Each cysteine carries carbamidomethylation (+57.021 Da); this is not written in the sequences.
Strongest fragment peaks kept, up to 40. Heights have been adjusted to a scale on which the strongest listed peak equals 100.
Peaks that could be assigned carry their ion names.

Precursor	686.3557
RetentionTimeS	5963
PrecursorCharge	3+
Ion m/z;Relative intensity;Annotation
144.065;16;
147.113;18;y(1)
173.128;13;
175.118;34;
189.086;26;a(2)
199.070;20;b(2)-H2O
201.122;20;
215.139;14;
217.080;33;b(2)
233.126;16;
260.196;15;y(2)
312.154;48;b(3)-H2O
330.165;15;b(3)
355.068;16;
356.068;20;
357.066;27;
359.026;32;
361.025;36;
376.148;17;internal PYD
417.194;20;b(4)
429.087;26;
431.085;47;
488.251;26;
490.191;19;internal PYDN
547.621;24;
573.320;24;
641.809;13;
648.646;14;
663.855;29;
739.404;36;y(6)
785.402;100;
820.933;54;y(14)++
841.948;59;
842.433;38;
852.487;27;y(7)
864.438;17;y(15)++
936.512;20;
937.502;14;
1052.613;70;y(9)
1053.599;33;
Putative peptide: DTLSPYDNVTVIHQDVLK, very likely, 90%
Modified residues: none
Molecular formula: C91H145N23O31
Precursor mass error: -1.2 ppm
Explained intensity: 38%
Bond coverage: 8 of 17
Protein match: Ribosomal RNA small subunit methyltransferase A (ksgA, A0ABM5M3K5)
Location: 88-105
Order taken from the database: D1-T2, P5-V9, T10-V11, H13-V16

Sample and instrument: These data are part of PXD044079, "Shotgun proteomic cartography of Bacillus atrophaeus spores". The analysed material came from Bacillus atrophaeus ATCC 9372. For digestion, trypsin was used. Measured on Q Exactive HF.